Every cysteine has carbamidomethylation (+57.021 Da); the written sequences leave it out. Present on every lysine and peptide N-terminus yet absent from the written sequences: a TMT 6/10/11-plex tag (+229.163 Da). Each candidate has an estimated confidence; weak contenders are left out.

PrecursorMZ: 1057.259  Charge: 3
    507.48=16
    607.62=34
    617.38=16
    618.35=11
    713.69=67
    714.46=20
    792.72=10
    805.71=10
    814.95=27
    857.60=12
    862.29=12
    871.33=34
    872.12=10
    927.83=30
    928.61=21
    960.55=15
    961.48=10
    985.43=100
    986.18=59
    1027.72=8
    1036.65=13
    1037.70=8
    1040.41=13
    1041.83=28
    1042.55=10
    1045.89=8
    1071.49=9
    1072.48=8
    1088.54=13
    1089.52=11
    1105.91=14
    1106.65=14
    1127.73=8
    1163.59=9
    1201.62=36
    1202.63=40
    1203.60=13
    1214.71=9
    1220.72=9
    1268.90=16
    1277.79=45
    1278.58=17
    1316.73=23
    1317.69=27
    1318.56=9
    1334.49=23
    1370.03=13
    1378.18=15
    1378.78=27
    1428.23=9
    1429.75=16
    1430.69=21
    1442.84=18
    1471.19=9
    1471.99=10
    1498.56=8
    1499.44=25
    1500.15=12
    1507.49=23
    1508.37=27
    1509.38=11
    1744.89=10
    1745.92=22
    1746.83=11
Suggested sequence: SVPKE(+14.02)ISPDTTLLDLQNNDISELR
Probability: 65%
Other candidates: SVPKEISPD(+14.02)TTLLDLQNNDISELR, probability 20%
These differ only in where the modification sits.
Source protein: Biglycan (BGN, P21810) | Protein's organism: Homo sapiens | Precursor neutral mass: 3168.755 Da
Assigned peaks, assuming the first:
mz,ion
617.38,y5+
960.55,y8+
1088.54,y9+
1201.62,y10+
1316.73,y11+
1429.75,y12+
1744.89,y15+
1378.18,y22++
507.48,b5++
607.62,b7++
713.69,b9++
871.33,b12++
927.83,b13++
985.43,b14++
1041.83,b15++
1105.91,b16++
1498.56,b23++
1071.49,y9-NH3+
961.48,y8+ isotope
1089.52,y9+ isotope

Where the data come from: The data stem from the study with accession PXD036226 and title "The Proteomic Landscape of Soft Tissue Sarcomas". The sample was prepared from Homo sapiens. Recorded for this sample: material: formalin-fixed paraffin-embedded tumour tissue; clinical group: soft tissue sarcoma; mixed: 10 sarcoma patient samples plus pooled reference; fraction: high-pH fraction 04. Protease for the digest: trypsin. Mass spectrometer: Orbitrap Fusion Lumos. Fragmentation method: CID. Fragment m/z values are accurate only to about 0.5.